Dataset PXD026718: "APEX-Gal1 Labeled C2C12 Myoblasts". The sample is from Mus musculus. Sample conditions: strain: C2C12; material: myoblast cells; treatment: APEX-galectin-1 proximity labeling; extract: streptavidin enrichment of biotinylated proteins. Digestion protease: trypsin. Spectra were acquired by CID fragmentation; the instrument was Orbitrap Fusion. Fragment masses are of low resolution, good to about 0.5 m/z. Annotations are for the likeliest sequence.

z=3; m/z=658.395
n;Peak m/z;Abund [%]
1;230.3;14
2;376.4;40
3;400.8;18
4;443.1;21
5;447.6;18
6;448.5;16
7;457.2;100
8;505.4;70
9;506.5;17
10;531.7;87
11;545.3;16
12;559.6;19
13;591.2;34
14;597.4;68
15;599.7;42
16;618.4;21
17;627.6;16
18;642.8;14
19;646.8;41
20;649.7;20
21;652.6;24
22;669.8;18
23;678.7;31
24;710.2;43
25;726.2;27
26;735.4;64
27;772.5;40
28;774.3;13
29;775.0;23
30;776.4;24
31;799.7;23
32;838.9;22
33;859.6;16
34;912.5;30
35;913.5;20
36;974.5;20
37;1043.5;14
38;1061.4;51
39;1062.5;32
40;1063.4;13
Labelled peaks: y_1+ (376.4); y_3+ (618.4); y_5+ (776.4); y_8+ (1061.4); y_8++ (531.7); y_9++ (710.2); y_10++ (774.3); y_11++ (838.9); y_11+++ (559.6); y_12+++ (597.4); b_6+ (912.5); b_6++ (457.2); b_9++ (599.7); b_11++ (678.7); b_12++ (735.4); b_13++ (799.7); y_6-H2O+ (859.6); b_12-H2O++ (726.2); y_2+ or b_7++ (505.4); b_11-NH3++ or b_11-H2O++ (669.8); precursor-H2O+++ (652.6); b_6+ isotope (913.5); y_8+ isotope (1062.5)
First choice: LALQEK[TMT6plex]PSTGTLEK[TMT6plex]
Probability correct: 99%
Mods: a TMT 6/10/11-plex tag on K6 and a TMT 6/10/11-plex tag on K14; Explained intensity: 71%; Protein match: Glypican-1 (Gpc1, Q9QZF2); Species: Mus musculus; Measured neutral mass: 1972.163 Da